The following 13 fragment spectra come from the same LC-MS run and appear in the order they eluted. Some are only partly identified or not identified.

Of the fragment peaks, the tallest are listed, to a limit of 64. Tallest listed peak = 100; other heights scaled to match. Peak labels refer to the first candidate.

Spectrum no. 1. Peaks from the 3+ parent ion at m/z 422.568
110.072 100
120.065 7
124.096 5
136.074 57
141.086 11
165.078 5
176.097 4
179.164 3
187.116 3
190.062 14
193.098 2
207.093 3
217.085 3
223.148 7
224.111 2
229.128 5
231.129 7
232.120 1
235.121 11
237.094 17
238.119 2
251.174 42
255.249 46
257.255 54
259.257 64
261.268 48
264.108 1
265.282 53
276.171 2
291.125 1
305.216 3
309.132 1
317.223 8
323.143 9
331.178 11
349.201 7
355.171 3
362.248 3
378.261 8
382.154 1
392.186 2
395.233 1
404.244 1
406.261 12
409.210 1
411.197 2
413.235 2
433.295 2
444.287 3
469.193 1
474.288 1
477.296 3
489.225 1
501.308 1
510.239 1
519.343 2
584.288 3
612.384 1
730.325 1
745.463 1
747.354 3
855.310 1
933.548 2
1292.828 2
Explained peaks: y2 +TR at 276.17 | y5 +GNH at 584.29 | y6 +Y at 747.35 | b1 +(tmtpro)-T at 406.26 | b2 +I at 519.34 | y4-17 at 510.24 | y6-17 at 730.33 | a1 at 378.26 | internal GNH at 309.13 | imm. H at 110.07 | imm. Y at 136.07 | intact tag at 305.22
Ranking:
1. (tmtpro)-TIYGNHTR, 30%
2. other, 70%

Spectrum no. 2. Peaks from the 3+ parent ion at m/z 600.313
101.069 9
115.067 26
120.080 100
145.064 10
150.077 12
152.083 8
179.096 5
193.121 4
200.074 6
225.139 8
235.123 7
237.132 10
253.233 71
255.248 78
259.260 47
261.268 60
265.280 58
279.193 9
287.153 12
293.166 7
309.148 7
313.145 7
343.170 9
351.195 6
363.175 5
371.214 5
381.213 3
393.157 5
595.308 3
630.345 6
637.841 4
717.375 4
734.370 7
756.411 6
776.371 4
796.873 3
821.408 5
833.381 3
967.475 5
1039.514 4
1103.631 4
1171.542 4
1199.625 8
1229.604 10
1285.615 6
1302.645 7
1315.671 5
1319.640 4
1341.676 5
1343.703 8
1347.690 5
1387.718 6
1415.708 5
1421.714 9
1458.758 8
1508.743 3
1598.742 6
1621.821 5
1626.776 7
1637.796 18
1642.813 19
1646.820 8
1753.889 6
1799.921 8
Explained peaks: none
Ranking: not identified

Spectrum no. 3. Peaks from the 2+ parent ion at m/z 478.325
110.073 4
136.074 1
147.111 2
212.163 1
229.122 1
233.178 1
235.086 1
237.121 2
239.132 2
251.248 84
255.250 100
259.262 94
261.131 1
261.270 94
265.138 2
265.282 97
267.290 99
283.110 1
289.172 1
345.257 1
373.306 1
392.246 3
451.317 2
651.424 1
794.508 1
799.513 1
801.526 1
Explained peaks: none
Ranking: unknown

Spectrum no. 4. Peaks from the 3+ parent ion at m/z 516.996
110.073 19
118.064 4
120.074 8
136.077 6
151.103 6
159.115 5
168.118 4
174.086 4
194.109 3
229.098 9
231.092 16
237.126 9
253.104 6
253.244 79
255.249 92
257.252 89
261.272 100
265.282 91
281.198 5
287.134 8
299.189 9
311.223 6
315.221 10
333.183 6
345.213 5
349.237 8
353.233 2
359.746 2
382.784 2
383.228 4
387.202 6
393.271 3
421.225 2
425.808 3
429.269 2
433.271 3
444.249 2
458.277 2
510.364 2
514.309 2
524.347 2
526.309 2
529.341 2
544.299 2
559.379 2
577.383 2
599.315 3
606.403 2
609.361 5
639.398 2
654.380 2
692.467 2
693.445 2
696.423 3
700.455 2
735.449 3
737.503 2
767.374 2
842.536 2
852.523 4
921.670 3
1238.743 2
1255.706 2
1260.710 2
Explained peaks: none
Ranking: no reliable match

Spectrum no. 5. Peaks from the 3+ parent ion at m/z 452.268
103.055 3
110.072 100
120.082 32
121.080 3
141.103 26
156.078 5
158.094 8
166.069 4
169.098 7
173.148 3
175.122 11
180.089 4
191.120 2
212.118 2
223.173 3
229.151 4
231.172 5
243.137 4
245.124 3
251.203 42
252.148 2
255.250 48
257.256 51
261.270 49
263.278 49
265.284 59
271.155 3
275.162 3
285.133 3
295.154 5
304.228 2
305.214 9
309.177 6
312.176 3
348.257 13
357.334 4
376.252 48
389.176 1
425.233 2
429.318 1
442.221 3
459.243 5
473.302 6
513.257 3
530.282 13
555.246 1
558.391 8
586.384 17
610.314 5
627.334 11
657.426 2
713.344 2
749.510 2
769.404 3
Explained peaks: none
Ranking: none found

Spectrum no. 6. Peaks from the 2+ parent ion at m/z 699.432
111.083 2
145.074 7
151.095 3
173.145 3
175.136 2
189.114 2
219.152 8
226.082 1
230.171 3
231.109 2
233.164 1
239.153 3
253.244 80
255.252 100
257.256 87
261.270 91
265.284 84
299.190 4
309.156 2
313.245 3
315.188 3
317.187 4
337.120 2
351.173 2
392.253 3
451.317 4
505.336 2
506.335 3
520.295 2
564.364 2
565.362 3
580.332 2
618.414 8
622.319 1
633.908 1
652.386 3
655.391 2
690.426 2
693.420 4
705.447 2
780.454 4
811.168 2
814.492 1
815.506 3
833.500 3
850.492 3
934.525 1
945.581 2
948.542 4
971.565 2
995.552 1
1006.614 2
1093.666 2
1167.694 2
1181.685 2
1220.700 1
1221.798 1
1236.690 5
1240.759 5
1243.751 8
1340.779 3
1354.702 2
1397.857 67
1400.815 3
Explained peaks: y1 +K(tmtpro) at 451.32 | y2 +N at 565.36 | y3 +Q at 693.42 | y4 +S at 780.45 | y6 +LL at 1006.61 | b1 +(tmtpro)-S at 392.25 | b2 +L at 505.34 | b3 +L at 618.41 | b4 +S at 705.45 | b5 +Q at 833.50 | b5-18 at 815.51 | prec-18(2+) at 690.43 | prec at 1397.86
Ranking:
1. (tmtpro)-SLLSQNK(tmtpro), 75%
2. other, 25%

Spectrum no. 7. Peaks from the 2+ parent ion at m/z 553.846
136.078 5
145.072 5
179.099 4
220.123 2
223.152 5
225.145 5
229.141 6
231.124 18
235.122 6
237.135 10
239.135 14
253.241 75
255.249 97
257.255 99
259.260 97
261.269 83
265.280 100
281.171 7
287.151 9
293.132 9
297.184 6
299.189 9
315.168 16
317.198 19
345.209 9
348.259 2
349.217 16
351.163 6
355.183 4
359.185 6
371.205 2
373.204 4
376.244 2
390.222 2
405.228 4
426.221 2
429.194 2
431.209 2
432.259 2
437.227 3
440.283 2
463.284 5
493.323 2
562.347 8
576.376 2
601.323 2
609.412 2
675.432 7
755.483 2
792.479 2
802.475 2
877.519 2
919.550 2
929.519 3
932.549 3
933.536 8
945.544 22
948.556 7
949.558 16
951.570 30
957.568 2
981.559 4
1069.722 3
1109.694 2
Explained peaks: none
Ranking: no peptide assigned

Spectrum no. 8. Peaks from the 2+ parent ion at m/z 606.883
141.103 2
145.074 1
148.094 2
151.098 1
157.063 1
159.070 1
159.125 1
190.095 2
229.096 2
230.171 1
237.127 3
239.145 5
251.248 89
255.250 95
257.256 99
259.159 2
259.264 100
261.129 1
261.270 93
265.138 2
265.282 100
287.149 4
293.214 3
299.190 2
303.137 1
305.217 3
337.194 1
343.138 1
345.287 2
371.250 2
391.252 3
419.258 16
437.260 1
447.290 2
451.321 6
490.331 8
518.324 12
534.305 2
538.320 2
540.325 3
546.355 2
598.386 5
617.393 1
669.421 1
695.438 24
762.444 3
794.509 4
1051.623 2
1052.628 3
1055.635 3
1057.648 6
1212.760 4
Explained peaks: none
Ranking: no reliable match

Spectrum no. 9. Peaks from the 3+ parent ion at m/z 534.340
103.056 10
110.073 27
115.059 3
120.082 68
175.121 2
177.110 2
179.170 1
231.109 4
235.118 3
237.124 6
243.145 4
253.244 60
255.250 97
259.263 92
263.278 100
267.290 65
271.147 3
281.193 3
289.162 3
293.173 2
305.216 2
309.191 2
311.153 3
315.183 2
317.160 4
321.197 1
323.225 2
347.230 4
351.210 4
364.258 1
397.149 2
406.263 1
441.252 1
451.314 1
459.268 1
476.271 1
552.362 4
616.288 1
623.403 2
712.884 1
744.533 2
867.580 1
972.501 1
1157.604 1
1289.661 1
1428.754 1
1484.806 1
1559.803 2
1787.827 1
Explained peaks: none
Ranking: none found

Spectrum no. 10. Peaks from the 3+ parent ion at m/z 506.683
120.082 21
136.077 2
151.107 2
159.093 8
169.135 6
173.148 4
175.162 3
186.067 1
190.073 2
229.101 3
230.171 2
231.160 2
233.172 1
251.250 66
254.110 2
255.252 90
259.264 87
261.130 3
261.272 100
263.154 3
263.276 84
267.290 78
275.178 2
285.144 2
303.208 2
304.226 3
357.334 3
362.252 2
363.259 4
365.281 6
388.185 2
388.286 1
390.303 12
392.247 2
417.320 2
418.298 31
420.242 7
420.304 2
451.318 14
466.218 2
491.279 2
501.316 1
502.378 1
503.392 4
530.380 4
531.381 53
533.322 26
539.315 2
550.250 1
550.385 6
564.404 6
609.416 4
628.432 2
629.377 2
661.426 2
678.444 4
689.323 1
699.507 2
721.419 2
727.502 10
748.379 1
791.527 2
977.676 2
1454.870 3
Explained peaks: y1 +K(tmtpro) at 451.32 | y2 +V at 550.39 | y3 +Q at 678.44 | y4 +L at 791.53 | b1 +(tmtpro)-L at 418.30 | b2 +I at 531.38 | b3 +P at 628.43 | b4 +V at 727.50 | a1 at 390.30 | a4 at 699.51
Ranking:
1. (tmtpro)-LIPVLQVK(tmtpro), 95%
Elemental formula: C60[13C]14H130N12[15N]4O16; From protein: KN motif and ankyrin repeat domain-containing protein 2 (Kank2, A0A8C2MPA3); Residues the ladder does not order: none

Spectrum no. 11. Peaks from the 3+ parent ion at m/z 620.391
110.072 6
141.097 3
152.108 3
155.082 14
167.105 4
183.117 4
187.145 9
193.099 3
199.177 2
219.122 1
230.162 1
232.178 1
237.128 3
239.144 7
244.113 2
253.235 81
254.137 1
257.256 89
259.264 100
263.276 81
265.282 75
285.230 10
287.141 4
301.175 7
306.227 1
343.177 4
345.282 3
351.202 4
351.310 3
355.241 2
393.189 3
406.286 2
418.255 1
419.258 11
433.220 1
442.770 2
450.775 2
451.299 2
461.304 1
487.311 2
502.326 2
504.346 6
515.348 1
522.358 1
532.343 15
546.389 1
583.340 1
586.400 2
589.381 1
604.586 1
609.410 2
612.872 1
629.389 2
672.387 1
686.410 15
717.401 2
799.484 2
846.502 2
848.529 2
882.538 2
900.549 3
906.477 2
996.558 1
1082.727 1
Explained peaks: none
Ranking: unknown

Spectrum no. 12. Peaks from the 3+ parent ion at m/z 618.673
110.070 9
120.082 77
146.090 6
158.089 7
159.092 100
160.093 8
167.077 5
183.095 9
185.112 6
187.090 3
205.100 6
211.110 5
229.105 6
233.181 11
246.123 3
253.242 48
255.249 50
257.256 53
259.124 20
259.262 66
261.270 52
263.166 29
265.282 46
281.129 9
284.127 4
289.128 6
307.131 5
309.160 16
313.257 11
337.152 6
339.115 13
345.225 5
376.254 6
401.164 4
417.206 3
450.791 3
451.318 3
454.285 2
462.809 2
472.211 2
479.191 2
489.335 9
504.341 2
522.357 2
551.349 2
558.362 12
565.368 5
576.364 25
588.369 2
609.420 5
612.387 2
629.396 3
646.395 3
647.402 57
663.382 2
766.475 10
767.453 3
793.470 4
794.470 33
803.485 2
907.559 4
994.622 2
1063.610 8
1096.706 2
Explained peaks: none
Ranking: unknown

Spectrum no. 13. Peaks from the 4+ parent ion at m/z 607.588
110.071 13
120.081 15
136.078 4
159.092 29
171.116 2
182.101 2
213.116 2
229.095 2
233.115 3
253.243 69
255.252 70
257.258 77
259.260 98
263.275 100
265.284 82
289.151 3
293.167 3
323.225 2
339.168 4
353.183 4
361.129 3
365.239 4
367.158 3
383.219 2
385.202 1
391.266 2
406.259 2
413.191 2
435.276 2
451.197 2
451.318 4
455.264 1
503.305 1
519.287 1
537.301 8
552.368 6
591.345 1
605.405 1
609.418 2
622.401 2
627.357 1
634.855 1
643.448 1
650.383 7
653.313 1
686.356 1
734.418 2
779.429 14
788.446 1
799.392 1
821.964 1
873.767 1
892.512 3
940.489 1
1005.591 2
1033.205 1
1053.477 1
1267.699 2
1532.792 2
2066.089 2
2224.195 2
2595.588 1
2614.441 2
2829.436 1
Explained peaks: none
Ranking: no peptide assigned

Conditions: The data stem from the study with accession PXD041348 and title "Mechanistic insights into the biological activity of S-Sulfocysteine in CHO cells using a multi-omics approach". Taxon: Cricetulus griseus. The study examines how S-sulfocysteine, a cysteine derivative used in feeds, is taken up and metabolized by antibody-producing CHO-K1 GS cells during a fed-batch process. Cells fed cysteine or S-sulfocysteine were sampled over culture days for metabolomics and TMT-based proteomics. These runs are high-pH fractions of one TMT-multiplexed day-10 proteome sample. Recorded for this sample: run type: fraction series; strain: CHO-K1 GS; material: cells; extract: tryptic peptides, high pH reversed-phase fraction; fraction: fraction 4. The sample was digested using trypsin. The mass spectrometer used for acquisition was timsTOF Pro.